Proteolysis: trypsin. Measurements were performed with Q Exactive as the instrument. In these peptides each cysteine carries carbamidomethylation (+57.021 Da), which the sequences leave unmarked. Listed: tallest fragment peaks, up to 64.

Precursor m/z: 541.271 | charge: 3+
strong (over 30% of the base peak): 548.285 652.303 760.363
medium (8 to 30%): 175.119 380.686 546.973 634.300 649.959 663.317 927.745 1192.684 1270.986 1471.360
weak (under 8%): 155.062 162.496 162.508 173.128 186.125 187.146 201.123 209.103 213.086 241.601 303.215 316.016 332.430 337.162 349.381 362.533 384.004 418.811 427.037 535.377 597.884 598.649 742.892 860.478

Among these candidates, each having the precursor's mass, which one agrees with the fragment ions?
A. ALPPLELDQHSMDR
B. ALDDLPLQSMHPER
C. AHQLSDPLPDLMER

C fits best. The counts of b and y ions that match are 1 for A, 1 for B and 8 for C.

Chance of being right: 99%
Matched peaks: 173.128 int(LS-28) | 175.119 y1 | 201.123 int(LS) | 209.103 b2 | 213.086 int(DP) | 337.162 b3 | 380.686 y6^2 | 548.285 y4 | 634.300 b6-18 | 652.303 b6 | 663.317 y5 | 760.363 y6